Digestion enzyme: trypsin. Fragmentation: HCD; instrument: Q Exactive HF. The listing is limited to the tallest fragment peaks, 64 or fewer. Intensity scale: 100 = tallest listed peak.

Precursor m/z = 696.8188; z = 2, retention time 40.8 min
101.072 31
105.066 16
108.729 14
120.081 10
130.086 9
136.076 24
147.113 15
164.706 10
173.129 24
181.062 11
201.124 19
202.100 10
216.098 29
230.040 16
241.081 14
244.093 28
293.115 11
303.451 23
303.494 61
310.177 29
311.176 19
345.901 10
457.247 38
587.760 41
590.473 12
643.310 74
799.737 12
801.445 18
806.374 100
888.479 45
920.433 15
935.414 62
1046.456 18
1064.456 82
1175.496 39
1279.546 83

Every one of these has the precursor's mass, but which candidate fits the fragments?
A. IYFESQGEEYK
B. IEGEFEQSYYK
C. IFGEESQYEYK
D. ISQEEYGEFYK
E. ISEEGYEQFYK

D
b and y ions matched in the spectrum: 3 for A, 3 for B, 3 for C, 9 for D and 5 for E.

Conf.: confident
Assigned peaks:
| m/z | ion |
|---|---|
| 101.072 | imm(Q) |
| 120.081 | imm(F) |
| 130.086 | y1-NH3 |
| 136.076 | imm(Y) |
| 147.113 | y1 |
| 173.129 | a2 |
| 201.124 | b2 |
| 216.098 | int SQ |
| 293.115 | int EY |
| 310.177 | y2 |
| 311.176 | b3-H2O |
| 457.247 | y3 |
| 587.760 | y9-H2O++ |
| 643.310 | y5 |
| 806.374 | y6 |
| 935.414 | y7 |
| 1046.456 | y8-H2O |
| 1064.456 | y8 |
| 1175.496 | y9-NH3 |
| 1279.546 | y10 |